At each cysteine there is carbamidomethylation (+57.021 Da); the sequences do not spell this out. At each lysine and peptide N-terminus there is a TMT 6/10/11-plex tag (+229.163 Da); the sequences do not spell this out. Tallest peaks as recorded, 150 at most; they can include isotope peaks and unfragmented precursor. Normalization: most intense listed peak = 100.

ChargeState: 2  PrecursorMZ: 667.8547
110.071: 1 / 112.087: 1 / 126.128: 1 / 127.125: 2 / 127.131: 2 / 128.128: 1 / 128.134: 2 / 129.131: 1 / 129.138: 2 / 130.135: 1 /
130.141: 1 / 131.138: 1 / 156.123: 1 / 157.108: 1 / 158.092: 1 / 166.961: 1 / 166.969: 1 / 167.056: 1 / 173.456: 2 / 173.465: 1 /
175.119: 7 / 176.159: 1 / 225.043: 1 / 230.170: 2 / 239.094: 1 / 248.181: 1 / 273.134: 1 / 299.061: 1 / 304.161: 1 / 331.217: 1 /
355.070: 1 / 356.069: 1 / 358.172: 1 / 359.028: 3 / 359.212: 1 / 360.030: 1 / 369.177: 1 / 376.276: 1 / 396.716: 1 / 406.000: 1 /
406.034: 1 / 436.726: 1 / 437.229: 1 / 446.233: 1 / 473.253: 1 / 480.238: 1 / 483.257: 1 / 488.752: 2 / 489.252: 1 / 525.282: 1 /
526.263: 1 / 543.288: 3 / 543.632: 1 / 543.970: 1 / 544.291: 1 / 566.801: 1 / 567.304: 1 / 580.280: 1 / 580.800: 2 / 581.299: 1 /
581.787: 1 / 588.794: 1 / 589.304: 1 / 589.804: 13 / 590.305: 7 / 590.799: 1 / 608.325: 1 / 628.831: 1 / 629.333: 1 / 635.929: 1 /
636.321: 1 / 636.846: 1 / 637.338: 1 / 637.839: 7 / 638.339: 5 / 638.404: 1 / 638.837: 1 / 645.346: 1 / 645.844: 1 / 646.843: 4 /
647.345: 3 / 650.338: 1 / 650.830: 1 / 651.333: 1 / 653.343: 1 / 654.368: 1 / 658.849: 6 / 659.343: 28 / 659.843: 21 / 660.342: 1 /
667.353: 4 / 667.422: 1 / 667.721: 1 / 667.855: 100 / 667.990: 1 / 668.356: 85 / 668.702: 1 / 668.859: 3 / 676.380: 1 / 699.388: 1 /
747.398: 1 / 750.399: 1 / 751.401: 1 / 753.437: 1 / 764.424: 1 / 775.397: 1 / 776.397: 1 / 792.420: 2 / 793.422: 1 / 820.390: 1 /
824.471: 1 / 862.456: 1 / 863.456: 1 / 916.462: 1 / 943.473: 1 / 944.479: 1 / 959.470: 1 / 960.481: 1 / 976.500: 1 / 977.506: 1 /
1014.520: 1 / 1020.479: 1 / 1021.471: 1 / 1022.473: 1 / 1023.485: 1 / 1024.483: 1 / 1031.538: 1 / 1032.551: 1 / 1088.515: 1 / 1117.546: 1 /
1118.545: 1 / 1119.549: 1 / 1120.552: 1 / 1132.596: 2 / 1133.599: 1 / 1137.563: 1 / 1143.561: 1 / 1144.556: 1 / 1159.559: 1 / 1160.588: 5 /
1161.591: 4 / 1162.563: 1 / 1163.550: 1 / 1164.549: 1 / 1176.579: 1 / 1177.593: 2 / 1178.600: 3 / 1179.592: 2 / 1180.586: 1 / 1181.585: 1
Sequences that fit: {"ENYRPAAER": "very high"}
Formula: C54[13C]4H92N17[15N]O18 | Theoretical neutral mass: 1333.6942 Da | Error: +0.5 ppm | Share of listed intensity explained: 77% | Bond coverage: 7 of 8 | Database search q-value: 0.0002 | Species: Homo sapiens | Precursor neutral mass: 1333.695 Da
Explained peaks:
mz,ion
112.09,imm. R-NH3
126.13,tag reporter
127.13,tag reporter
127.13,tag reporter
128.13,tag reporter
128.13,tag reporter
129.13,tag reporter
129.14,tag reporter
130.14,tag reporter
130.14,tag reporter
131.14,tag reporter
157.11,y1-H2O
158.09,y1-NH3
175.12,y1
230.17,intact tag
304.16,y2
331.22,a1
358.17,y3-NH3
359.21,b1
369.18,internal PAAE
396.72,b4++
436.73,b5-NH3++
437.23,b5-NH3++ isotope
446.23,y4
473.25,b2
480.24,y8-NH3++
488.75,y8++
489.25,y8++ isotope
525.28,y5-H2O
526.26,y5-NH3
543.29,y5
544.29,y5 isotope
580.80,b8++
581.30,b8++ isotope
608.33,a3
636.32,b3
658.85,precursor-H2O++
659.34,precursor-NH3++
659.84,precursor-NH3++ isotope
660.34,precursor-NH3++ 2nd isotope
667.86,precursor++
668.36,precursor++ isotope
668.86,precursor++ 2nd isotope
699.39,y6
764.42,a4
775.40,b4-NH3
776.40,b4-NH3 isotope
792.42,b4
793.42,b4 isotope
862.46,y7
863.46,y7 isotope
943.47,b6-NH3
944.48,b6-NH3 isotope
959.47,y8-NH3
960.48,y8-NH3 isotope
976.50,y8
977.51,y8 isotope
1014.52,b7-NH3
1031.54,b7
1032.55,b7 isotope
1132.60,a8
1133.60,a8 isotope
1143.56,b8-NH3
1144.56,b8-NH3 isotope
1160.59,b8
1161.59,b8 isotope

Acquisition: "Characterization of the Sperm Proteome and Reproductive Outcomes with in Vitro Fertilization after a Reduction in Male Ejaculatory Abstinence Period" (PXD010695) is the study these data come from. The sample analysed here came from Homo sapiens. Recorded for this sample: material: sperm from semen; clinical group: normal. Proteins were digested with trypsin. Instrument: Orbitrap Fusion (fragmentation by HCD).